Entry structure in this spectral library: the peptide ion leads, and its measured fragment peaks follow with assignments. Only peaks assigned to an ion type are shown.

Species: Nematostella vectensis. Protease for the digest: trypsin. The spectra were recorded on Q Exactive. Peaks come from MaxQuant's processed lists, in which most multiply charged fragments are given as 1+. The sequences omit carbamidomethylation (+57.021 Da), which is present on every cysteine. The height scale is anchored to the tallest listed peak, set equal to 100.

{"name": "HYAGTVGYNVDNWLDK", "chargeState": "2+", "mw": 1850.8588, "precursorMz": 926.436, "m_z": [1851.865, 1714.813, 1551.743, 1533.730, 1480.699, 1322.632, 1291.574, 1223.567, 1166.549, 1062.502, 1003.483, 917.435, 849.383, 790.374, 675.345, 629.305, 611.295, 561.303, 530.234, 512.223, 429.187, 375.222, 372.165, 354.156, 301.129, 273.135, 262.140, 159.092, 147.113, 136.076, 130.086, 129.103], "rel_int": [87, 14, 59, 8, 23, 9, 10, 33, 8, 7, 11, 11, 8, 15, 23, 14, 11, 9, 9, 9, 9, 13, 9, 36, 100, 71, 20, 19, 14, 12, 8, 10], "annotation": ["parent", "y15", "y14", "y14-H2O", "y13", "y11", "b12", "y10", "y9", "b10", "y8", "parent-H2O++", "b8", "y6", "y5", "b6", "b6-H2O", "y4", "b5", "b5-H2O", "b4", "y3", "b3", "b3-H2O", "b2", "a2", "y2", "imm(W)", "y1", "imm(Y)", "y1-NH3", "y1-H2O"]}
Assignment confidence: confident, 99%

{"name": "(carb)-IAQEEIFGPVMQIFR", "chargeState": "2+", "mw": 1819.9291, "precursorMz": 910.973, "m_z": [1336.712, 1207.678, 1094.573, 947.504, 890.485, 614.277, 387.150, 372.179, 356.193, 329.144, 243.133, 228.135, 200.104, 175.119, 157.097, 129.103], "rel_int": [29, 19, 100, 97, 42, 17, 16, 10, 10, 15, 9, 16, 9, 10, 17, 17], "annotation": ["y11", "y10", "y9", "y8", "y7", "b5", "internal QEE", "internal EEI", "b3", "internal AQE", "internal EI", "b2", "internal AQ", "y1", "b1", "a1"]}
Assignment confidence: fairly confident, 85%